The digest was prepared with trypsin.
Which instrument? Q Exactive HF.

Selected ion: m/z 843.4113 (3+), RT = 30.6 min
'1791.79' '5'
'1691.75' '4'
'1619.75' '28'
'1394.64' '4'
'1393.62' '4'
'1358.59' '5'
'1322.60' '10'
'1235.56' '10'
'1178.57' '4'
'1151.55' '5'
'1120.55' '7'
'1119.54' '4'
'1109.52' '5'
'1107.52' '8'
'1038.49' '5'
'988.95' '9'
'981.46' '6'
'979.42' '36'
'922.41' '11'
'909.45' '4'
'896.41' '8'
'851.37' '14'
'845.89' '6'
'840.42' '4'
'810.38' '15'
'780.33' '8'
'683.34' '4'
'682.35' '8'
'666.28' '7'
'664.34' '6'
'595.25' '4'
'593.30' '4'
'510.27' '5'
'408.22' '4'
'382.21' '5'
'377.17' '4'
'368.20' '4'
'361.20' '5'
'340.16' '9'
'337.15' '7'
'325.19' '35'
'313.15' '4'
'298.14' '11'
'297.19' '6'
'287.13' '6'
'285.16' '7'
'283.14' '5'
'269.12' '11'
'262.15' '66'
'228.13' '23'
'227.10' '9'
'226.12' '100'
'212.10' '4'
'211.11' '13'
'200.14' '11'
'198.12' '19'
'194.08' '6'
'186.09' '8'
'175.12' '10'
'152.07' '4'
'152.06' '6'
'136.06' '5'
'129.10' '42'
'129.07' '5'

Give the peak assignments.
y1 +R 175.12
y2 +S 262.15
y3 +D 377.17
y5 +SM 595.25
y6 +A 666.28
y7 +N 780.33
y8 +A 851.37
y9 +A 922.41
y10 +G 979.42
y11 +K 1107.52
y12 +A 1178.57
y13 +G 1235.56
y14 +S 1322.60
y17 +PEA 1619.75
y17^2 810.38
y18^2 +A 845.89
y19^2 +T 896.41
y21^2 +GQ 988.95
y22^2 +V 1038.49
b2 +VQ 228.13
b3 +P 325.19
b2-NH3 211.11
a2 200.14
a3 297.19
internal GA 129.07
internal GQ 186.09
internal QP-CO 198.12
internal QP 226.12
internal PE 227.10
internal GQT-H2O 269.12
internal QVG 285.16
internal GQT 287.13
internal APE 298.14
internal PQVG 382.21

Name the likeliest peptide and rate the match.
1) VQPQVGQTAPEASGAKGAANASMDSR, 99%

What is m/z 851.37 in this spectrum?
m/z: 851.37 | Ion: y8 | Description: the last 8 residues (ANASMDSR), charge 1+